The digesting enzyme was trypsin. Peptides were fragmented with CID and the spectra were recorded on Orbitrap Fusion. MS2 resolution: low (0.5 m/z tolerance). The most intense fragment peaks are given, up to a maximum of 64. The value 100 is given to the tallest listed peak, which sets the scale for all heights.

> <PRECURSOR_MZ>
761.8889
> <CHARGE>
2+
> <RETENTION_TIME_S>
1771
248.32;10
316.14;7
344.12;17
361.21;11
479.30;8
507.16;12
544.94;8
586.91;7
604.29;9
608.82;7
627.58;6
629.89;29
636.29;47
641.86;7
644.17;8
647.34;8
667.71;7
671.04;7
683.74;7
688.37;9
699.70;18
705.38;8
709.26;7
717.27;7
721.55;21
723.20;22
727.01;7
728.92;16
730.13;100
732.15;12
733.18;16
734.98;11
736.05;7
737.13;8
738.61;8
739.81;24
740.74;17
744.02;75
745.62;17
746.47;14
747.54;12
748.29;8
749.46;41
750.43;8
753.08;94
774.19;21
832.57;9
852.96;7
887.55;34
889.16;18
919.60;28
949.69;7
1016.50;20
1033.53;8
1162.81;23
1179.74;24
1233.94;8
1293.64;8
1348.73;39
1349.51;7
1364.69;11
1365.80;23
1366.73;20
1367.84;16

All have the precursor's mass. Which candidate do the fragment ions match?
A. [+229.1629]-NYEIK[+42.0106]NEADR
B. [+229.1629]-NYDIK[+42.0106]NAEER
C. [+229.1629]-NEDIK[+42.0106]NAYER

The answer is A. b and y ions matched in the spectrum: 15 for A, 6 for B and 3 for C.

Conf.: firm
Interpreted peaks:
m/z 316.14: a1
m/z 344.12: b1 or y3-NH3
m/z 361.21: y3
m/z 479.30: a2
m/z 507.16: b2
m/z 604.29: y5
m/z 636.29: b3
m/z 721.55: a4
m/z 749.46: b4
m/z 750.43: b4 isotope
m/z 753.08: parent-H2O++
m/z 774.19: y6
m/z 887.55: y7
m/z 919.60: b5
m/z 1016.50: y8
m/z 1033.53: b6
m/z 1162.81: b7
m/z 1179.74: y9
m/z 1348.73: b9